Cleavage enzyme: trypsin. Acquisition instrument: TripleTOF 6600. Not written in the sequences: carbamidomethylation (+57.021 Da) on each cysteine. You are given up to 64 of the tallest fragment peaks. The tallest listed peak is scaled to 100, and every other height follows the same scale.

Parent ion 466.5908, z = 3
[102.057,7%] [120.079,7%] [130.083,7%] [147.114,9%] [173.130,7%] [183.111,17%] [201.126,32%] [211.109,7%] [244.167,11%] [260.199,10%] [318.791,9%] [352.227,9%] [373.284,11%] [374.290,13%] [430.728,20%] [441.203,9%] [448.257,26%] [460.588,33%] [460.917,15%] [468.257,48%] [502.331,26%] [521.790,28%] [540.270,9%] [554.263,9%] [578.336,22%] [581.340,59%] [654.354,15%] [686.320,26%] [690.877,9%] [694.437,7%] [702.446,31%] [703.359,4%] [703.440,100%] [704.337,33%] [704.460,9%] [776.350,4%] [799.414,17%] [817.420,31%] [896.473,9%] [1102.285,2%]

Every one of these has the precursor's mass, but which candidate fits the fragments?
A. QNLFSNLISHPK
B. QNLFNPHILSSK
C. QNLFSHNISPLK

Pick A, QNLFSNLISHPK. Matched fragment ions of the b and y series: 10 for A, 4 for B and 5 for C.

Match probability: 99%
Fragment matches:
mz,ion
581.340,y5
468.257,y4
460.588,precursor-H2O 3+
704.337,b6
201.126,internal IS
817.420,b7
521.790,y9 2+
448.257,y8 2+
686.320,b6-H2O
578.336,y10 2+
799.414,b7-H2O
460.917,precursor-NH3 3+
244.167,y2
147.114,y1
120.079,imm(F)
173.130,internal IS-CO
694.437,y6